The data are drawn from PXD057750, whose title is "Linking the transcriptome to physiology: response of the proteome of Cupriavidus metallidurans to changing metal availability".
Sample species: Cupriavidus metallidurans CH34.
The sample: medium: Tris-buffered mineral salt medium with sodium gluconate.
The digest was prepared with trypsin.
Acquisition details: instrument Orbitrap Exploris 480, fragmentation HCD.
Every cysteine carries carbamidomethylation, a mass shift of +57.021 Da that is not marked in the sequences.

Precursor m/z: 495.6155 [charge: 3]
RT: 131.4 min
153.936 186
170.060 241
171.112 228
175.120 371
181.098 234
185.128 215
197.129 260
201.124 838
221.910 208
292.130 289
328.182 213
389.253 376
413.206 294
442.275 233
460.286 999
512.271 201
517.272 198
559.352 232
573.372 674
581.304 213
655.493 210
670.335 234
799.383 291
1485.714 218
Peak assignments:
175.120  y1
389.253  y3
460.286  y4
573.372  y5
413.206  b4
512.271  b5
670.335  b7
799.383  b8
442.275  y4-18
581.304  b6-18
185.128  LA internal
197.129  PV internal
First choice: SPVEVSAEILATLR 0.99
Modifications: none
Elemental formula: C65H113N17O22
Monoisotopic mass: 1483.8246 Da
Matched intensity: 57%
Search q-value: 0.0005
Protein match: Chaperone protein HscA homolog (hscA, Q1LPL1)
Species: Cupriavidus metallidurans
Order taken from the database: S1-E4, S6-A7, T12-L13